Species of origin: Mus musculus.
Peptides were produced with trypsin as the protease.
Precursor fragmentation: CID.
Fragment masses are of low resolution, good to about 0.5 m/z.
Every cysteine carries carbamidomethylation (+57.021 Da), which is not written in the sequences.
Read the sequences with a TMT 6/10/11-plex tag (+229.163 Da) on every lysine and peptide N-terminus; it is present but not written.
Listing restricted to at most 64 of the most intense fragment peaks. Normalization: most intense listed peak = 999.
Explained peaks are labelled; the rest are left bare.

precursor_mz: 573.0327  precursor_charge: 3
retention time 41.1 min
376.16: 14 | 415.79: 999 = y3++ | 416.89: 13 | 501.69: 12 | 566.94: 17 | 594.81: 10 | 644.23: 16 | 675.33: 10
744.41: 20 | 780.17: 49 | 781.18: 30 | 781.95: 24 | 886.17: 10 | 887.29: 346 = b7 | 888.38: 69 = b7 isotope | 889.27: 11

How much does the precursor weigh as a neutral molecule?
First m/z − 1.00728, then × 3: 1716.076 Da.

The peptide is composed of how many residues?
10 residues in total.

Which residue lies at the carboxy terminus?
Lysine [K].

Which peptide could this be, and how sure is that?
SIVSVGDPKK
How sure: high, 99%

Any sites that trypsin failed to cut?
Total missed: 1 (after K9).

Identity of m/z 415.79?
m/z 415.79 is labelled y3++, which refers to the last 3 residues (PKK), charge 2+.

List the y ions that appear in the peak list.
y3.